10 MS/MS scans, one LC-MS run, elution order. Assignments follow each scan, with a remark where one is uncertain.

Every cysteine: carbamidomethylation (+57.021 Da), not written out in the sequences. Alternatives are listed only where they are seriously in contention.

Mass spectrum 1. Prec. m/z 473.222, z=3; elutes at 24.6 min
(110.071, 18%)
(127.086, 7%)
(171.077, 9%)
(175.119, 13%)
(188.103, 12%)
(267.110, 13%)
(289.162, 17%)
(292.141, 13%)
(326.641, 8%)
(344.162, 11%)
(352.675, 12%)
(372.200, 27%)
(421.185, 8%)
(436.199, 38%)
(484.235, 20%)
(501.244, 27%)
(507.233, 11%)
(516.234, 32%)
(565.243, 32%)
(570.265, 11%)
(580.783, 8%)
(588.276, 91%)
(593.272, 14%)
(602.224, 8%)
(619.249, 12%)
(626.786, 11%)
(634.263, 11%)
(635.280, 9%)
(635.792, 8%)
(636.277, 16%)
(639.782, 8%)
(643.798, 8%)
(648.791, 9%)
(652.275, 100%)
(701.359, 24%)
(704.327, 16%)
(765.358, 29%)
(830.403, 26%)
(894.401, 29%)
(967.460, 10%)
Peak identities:
mz,ion
175.119,y1 +R
289.162,y2 +N
436.199,y3 +M[Oxidation]
565.243,y4 +E
652.275,y5 +S
326.641,y5^2
765.358,y6 +I
894.401,y7 +E
516.234,y8^2 +H
372.200,y3-CH4SO
501.244,y4-CH4SO
588.276,y5-CH4SO
634.263,y5-H2O
701.359,y6-CH4SO
830.403,y7-CH4SO
967.460,y8-CH4SO
484.235,y8-CH4SO^2
593.272,y9-NH3^2
643.798,y10-NH3^2
507.233,b4-NH3
636.277,b5-NH3
188.103,a2
267.110,internal HE
110.071,imm H
Top candidate: NTK[Carbamyl]HEISEM[Oxidation]NR, probability 0.85 or [Carbamyl]-NTKHEISEM[Oxidation]NR, probability 0.05
Same sequence; the site is what is uncertain.
Intensity explained: 79%; Protein's organism: Homo sapiens; Measured neutral mass: 1416.644 Da

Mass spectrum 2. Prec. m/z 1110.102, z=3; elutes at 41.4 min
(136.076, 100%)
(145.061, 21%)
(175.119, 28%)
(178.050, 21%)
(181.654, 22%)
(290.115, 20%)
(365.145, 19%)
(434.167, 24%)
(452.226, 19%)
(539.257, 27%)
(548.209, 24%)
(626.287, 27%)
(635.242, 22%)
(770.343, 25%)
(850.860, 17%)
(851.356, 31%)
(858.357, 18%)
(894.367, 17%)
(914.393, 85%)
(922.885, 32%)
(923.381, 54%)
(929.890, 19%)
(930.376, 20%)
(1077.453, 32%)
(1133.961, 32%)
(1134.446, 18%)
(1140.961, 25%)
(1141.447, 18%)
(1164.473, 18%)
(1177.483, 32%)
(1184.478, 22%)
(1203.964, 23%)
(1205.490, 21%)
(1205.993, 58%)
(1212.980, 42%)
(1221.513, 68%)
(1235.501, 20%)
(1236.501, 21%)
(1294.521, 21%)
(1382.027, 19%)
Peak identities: no ion series assigned
Top candidate: none found
Measured neutral mass: 3327.284 Da

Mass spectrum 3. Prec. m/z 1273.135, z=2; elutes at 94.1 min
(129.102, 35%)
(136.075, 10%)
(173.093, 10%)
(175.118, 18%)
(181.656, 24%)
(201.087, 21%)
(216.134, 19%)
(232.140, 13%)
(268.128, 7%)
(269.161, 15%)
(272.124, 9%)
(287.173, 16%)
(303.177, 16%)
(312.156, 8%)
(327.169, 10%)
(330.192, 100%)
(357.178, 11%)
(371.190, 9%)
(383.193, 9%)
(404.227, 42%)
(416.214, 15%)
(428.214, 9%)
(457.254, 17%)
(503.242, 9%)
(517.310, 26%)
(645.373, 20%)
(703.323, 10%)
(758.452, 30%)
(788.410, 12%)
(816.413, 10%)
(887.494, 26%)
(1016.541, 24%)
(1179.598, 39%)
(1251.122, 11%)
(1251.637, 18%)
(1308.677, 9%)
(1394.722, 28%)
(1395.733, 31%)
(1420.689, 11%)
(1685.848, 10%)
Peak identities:
mz,ion
175.118,y1 +R
232.140,y2 +G
303.177,y3 +A
404.227,y4 +T
517.310,y5 +I
645.373,y6 +Q
758.452,y7 +L
887.494,y8 +E
1016.541,y9 +Q[Deamidated]
1179.598,y10 +Y
216.134,b2 +SK
272.124,internal AEA
371.190,internal ELQ
136.075,imm Y
Top candidate: SKDEAEALYQTKYQ[Deamidated]ELQITAGR with an M+2 precursor, probability 0.90
Intensity explained: 39%; Measured neutral mass: 2544.255 Da (M+2 peak)

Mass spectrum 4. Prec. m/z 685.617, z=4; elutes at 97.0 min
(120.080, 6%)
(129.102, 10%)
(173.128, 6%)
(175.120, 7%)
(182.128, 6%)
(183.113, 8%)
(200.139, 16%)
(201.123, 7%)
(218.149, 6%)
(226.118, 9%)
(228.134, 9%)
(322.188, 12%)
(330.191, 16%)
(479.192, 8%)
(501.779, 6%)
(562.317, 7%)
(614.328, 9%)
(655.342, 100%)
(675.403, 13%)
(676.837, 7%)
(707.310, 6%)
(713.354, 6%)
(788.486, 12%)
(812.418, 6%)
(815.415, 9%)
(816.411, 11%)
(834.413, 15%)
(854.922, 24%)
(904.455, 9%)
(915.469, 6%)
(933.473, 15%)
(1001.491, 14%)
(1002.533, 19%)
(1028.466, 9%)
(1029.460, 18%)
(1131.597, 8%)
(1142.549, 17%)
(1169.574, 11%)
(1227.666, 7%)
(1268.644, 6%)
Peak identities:
mz,ion
1002.533,y9
501.779,y9^2
1227.666,y11 +PQ
614.328,y11^2
815.415,y15^2
201.123,b2 +SL
129.102,y1-H2O
183.113,b2-H2O
173.128,a2
Top candidate: SLQAAGLEVGAISDVTPQPHN[Deamidated]GVRPPK, probability 0.50
Measured neutral mass: 2738.439 Da

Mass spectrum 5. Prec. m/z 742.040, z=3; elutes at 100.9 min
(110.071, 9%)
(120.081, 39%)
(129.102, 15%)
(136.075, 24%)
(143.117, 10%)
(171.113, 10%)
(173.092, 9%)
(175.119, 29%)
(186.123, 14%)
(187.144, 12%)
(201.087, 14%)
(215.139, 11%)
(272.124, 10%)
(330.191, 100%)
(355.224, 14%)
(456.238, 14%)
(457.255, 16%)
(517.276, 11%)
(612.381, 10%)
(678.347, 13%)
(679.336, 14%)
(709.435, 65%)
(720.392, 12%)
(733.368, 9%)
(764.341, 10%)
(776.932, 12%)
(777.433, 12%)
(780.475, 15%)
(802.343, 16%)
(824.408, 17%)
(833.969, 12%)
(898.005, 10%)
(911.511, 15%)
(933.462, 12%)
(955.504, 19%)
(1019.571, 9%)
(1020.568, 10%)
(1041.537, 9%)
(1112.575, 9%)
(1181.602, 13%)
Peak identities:
mz,ion
824.408,y8
215.139,b2 +TL
129.102,y1-H2O
187.144,a2
136.075,imm Y
Top candidate: TLLAAEAVGGAADCVDSAVAYAK with an M+1 precursor, probability 0.50
Measured neutral mass: 2223.098 Da (M+1 peak)

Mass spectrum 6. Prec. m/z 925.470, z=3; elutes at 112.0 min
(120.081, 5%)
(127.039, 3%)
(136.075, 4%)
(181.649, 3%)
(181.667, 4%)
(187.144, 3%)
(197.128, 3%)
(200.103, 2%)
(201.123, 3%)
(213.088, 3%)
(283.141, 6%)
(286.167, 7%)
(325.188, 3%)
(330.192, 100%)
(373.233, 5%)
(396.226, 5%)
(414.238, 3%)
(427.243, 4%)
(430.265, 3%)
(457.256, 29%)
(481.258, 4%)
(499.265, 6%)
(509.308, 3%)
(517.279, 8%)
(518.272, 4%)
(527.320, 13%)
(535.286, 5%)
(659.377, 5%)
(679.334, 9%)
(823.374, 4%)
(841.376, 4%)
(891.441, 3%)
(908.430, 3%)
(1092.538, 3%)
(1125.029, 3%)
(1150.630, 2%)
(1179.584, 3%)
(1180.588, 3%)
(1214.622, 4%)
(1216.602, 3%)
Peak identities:
mz,ion
430.265,y4
1214.622,y11
1180.588,y20^2
200.103,b3 +AGA
414.238,b5 +TL
527.320,b6 +I
1150.630,y11-CH4SO
283.141,b4-H2O
396.226,b5-H2O
509.308,b6-H2O
120.081,imm F
Top candidate: AGATLINMEFVQFHPTGM[Oxidation]VWPPSVK with an M+1 precursor, probability 0.55
Measured neutral mass: 2773.388 Da (M+1 peak)

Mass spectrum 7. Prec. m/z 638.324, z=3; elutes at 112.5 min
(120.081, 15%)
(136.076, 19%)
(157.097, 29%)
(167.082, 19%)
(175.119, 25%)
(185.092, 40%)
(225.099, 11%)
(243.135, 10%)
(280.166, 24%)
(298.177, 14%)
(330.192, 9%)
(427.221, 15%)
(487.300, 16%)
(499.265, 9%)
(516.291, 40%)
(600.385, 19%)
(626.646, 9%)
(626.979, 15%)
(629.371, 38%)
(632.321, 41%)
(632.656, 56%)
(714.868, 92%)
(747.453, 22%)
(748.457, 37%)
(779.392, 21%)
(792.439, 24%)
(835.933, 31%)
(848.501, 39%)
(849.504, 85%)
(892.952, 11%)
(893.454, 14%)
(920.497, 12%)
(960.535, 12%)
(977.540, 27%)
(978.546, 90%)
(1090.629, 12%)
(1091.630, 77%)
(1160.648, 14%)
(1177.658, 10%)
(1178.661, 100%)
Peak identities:
mz,ion
175.119,y1 +R
516.291,y4 +NNL
629.371,y5 +I
792.439,y6 +Y
920.497,y7 +Q
779.392,y12^2
835.933,y13^2 +L
892.952,y14^2 +N
499.265,y4-NH3
225.099,b2-H2O
632.321,parent-H2O^3
120.081,imm F
136.076,imm Y
632.656,parent-H2O^3 M+1
893.454,y14^2 M+1
Top candidate: QNLEPLFEQYINNLR with a sodium ion in place of a proton (+21.982 Da); the site is not settled, probability 0.90
Measured neutral mass: 1911.950 Da

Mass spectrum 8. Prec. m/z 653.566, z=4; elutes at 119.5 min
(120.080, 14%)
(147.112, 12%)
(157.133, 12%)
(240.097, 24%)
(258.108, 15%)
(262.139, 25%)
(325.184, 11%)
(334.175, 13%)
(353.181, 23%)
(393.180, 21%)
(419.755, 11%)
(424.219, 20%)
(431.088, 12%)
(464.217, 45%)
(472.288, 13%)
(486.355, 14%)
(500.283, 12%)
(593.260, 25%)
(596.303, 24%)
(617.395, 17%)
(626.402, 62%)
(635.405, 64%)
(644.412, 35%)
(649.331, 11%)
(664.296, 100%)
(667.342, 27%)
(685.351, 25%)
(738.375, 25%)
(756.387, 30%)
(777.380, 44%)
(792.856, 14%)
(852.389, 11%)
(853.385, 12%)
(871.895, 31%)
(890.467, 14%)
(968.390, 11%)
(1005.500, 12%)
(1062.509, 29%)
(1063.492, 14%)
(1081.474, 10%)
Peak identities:
mz,ion
147.112,y1 +K
262.139,y2 +D
393.180,y3 +M
464.217,y4 +A
593.260,y5 +E
664.296,y6 +A
777.380,y7 +I
890.467,y8 +L
1062.509,y10 +GD
792.856,y15^2
871.895,y17^2 +SA
258.108,b2 +EQ
685.351,b7
756.387,b8 +A
240.097,b2-H2O
353.181,b3-H2O
424.219,b4-H2O
596.303,b6-H2O
667.342,b7-H2O
738.375,b8-H2O
Top candidate: EQIAATAAISAGDQSIGDLIAEAMDK plus a sodium ion in place of a proton (+21.982 Da), site not determined, probability 0.90
Protein's organism: Mycobacterium tuberculosis; Measured neutral mass: 2610.235 Da

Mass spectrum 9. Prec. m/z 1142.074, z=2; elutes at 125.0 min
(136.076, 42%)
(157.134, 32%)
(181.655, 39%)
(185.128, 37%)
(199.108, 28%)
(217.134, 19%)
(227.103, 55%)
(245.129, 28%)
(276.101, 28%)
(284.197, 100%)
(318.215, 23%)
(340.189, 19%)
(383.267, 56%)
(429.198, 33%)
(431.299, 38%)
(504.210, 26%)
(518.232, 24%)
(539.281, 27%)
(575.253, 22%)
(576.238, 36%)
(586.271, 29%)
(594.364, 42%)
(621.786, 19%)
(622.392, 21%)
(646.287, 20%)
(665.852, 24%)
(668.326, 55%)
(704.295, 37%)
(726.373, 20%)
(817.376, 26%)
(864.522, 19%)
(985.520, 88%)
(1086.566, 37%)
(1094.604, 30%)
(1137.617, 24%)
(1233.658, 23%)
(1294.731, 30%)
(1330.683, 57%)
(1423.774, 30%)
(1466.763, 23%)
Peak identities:
mz,ion
318.215,y2 +K[Carbamyl]K
431.299,y3 +L
594.364,y4 +Y
1137.617,y9
1466.763,y12 +ESL
429.198,b4
576.238,b5 +M[Oxidation]
704.295,b6 +Q
817.376,b7 +I
518.232,internal LEM[Oxidation]Q
136.076,imm Y
Top candidate: ADLEM[Oxidation]QIESLTEELAYLK[Carbamyl]K, probability 0.20 or ADLEM[Oxidation]QIESLTEELAYLKK[Carbamyl], probability 0.15
Same sequence; the site is what is uncertain.
Measured neutral mass: 2282.133 Da

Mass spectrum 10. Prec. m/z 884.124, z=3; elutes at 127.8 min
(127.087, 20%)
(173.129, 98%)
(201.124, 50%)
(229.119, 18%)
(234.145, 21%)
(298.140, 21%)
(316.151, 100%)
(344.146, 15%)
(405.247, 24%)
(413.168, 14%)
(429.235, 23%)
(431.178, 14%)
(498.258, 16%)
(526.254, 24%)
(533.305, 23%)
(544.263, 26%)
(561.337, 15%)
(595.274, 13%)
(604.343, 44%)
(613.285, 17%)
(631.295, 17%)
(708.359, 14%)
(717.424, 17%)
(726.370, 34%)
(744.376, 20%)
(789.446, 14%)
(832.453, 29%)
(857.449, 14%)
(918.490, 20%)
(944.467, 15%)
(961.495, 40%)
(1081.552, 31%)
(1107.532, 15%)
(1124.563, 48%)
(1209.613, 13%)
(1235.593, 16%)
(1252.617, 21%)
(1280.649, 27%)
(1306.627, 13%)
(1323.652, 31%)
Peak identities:
mz,ion
234.145,y2 +SK
832.453,y7
961.495,y8 +E
1124.563,y9 +Y
1252.617,y10 +Q
1323.652,y11 +A
944.467,y8-NH3
1107.532,y9-NH3
1235.593,y10-NH3
1306.627,y11-NH3
Top candidate: CLDLGSIIAEVRAQYEEIAQ[Deamidated]RSK, probability 0.50 or CLDLGSIIAEVRAQYEEIAQR[Deamidated]SK, probability 0.30
Same sequence; the site is what is uncertain.
Measured neutral mass: 2649.350 Da

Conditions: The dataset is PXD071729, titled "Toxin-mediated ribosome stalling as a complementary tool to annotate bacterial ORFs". Sample species: Mycobacterium tuberculosis H37Rv. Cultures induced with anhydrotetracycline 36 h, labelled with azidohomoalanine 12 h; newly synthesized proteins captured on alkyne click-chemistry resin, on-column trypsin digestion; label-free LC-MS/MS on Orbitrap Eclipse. Protein digestion was performed with trypsin. Run on Orbitrap Eclipse.